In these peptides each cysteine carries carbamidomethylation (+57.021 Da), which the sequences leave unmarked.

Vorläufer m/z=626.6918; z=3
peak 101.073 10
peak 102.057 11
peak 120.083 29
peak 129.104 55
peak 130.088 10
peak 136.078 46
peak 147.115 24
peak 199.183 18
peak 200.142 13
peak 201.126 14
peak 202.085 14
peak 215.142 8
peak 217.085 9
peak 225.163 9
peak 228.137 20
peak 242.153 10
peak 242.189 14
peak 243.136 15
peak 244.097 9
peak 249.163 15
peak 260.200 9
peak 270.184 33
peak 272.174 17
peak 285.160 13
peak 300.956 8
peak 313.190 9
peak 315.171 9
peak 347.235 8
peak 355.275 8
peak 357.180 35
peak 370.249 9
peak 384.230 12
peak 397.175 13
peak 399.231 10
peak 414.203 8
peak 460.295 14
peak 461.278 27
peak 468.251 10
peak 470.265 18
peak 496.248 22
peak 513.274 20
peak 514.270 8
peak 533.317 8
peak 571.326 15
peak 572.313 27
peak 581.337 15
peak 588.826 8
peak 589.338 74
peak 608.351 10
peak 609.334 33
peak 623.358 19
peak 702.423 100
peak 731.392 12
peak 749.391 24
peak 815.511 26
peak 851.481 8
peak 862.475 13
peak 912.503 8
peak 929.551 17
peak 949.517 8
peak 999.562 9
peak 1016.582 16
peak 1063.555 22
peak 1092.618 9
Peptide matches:
  LKQYSELSNLLQNSLK 99%
Mods: none
Monoisotopic mass: 1877.0258 Da
Error: +14.8 ppm
Explained intensity: 63%
Protein: Uncharacterized protein (RAK27_07715, A0AAW9K102)
Position in protein: 84-99
Precursor neutral mass: 1877.054 Da
Residues whose order the peaks leave open: L1-K2, S5-E6
Fragment assignments:
peak 101.073 10 Q immonium
peak 102.057 11 E immonium
peak 120.083 29 n/a
peak 129.104 55 y1-H2O
peak 130.088 10 y1-NH3
peak 136.078 46 Y immonium
peak 147.115 24 y1
peak 199.183 18 n/a
peak 200.142 13 int NL-CO
peak 201.126 14 int LS
peak 202.085 14 int SN
peak 215.142 8 int EL-CO
peak 217.085 9 int SE
peak 225.163 9 b2-NH3
peak 228.137 20 int NL
peak 242.153 10 int LQ
peak 242.189 14 b2
peak 243.136 15 int EL
peak 244.097 9 n/a
peak 249.163 15 n/a
peak 260.200 9 y2
peak 270.184 33 n/a
peak 272.174 17 n/a
peak 285.160 13 n/a
peak 300.956 8 n/a
peak 313.190 9 n/a
peak 315.171 9 int LSN
peak 347.235 8 y3
peak 355.275 8 n/a
peak 357.180 35 n/a
peak 370.249 9 b3
peak 384.230 12 n/a
peak 397.175 13 n/a
peak 399.231 10 n/a
peak 414.203 8 n/a
peak 460.295 14 n/a
peak 461.278 27 y4
peak 468.251 10 n/a
peak 470.265 18 n/a
peak 496.248 22 n/a
peak 513.274 20 n/a
peak 514.270 8 n/a
peak 533.317 8 b4
peak 571.326 15 y5-H2O
peak 572.313 27 y5-NH3
peak 581.337 15 n/a
peak 588.826 8 b10++
peak 589.338 74 y5
peak 608.351 10 n/a
peak 609.334 33 n/a
peak 623.358 19 n/a
peak 702.423 100 y6
peak 731.392 12 b6-H2O
peak 749.391 24 b6
peak 815.511 26 y7
peak 851.481 8 n/a
peak 862.475 13 b7
peak 912.503 8 n/a
peak 929.551 17 y8
peak 949.517 8 b8
peak 999.562 9 y9-NH3
peak 1016.582 16 y9
peak 1063.555 22 b9
peak 1092.618 9 n/a

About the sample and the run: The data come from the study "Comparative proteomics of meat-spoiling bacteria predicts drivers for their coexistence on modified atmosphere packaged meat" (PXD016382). Recorded for this sample: material: bacterial cells; medium: meat simulation medium; time: exponential growth phase. The proteins had been digested by trypsin. Acquired on Q Exactive HF-X with HCD.